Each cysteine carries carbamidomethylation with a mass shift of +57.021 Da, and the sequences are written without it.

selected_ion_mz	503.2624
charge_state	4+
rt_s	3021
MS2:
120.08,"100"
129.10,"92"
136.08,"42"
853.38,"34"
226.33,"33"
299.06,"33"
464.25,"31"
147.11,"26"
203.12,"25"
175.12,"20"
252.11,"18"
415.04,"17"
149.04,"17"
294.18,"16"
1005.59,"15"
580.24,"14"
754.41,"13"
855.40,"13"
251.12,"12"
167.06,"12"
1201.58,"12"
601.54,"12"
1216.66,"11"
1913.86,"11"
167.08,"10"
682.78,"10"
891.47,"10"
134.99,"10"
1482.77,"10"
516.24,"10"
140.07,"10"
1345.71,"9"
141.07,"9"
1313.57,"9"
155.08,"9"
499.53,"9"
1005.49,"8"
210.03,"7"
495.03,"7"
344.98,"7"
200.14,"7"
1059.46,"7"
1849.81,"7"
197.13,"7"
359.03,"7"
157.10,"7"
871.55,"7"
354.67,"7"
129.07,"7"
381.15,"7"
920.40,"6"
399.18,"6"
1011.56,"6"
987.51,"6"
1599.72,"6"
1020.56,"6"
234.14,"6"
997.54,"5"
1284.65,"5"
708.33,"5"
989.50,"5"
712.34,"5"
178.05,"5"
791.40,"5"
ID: GKAGRVDLVDESGYVPGYK
Confidence in the match: 60%
Neutral mass: 2009.020 Da
Assignments: y(1) 147.11; y(4) 464.25; b(10) 1011.56; b(13) 1284.65; y(1)-18 129.10; y(13)-18^2 712.34; b(3)-18^2 120.08; imm Y 136.08

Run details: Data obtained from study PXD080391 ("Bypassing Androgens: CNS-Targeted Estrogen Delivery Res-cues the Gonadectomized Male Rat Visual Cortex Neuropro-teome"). The sample comes from Rattus norvegicus. Sample details: strain: Brown Norway; material: visual cortex; treatment: orchiectomy. Proteolysis was carried out with trypsin. Data acquired on Orbitrap Exploris 480.